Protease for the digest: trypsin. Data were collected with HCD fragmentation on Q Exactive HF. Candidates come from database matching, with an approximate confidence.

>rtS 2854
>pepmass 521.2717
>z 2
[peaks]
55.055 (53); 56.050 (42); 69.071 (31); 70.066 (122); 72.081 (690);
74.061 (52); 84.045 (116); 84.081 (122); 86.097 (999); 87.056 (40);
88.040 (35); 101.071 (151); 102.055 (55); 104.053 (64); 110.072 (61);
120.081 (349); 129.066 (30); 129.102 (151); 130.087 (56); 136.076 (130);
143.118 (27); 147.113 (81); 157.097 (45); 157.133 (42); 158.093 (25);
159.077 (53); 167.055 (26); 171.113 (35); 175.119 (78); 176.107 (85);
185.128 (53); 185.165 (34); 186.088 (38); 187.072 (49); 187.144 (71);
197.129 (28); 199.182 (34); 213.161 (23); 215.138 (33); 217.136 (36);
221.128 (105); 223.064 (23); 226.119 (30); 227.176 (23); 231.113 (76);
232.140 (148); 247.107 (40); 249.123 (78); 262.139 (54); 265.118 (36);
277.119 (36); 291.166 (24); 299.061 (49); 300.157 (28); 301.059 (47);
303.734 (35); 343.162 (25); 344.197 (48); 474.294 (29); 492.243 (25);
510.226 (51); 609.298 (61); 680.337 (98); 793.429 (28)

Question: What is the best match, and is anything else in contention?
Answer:
  FTIAVYDGR 99%

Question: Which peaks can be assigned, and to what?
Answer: 72.081 imm(V) | 74.061 imm(T) | 86.097 imm(L/I) | 88.040 imm(D) | 120.081 imm(F) | 136.076 imm(Y) | 143.118 int AV-CO | 157.133 int IA-CO | 158.093 y1-NH3 | 171.113 int AV | 175.119 y1 | 185.128 int IA | 187.144 int TI-CO | 197.129 int TI-H2O | 215.138 int TI | 221.128 a2 | 231.113 b2-H2O | 232.140 y2 | 247.107 y4-NH3 2+ | 249.123 b2 | 344.197 b3-H2O | 510.226 y4 | 609.298 y5 | 680.337 y6

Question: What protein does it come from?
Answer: Small ribosomal subunit protein uS19 (rpsS, A0A3F3H9Z8), residues 47 to 55.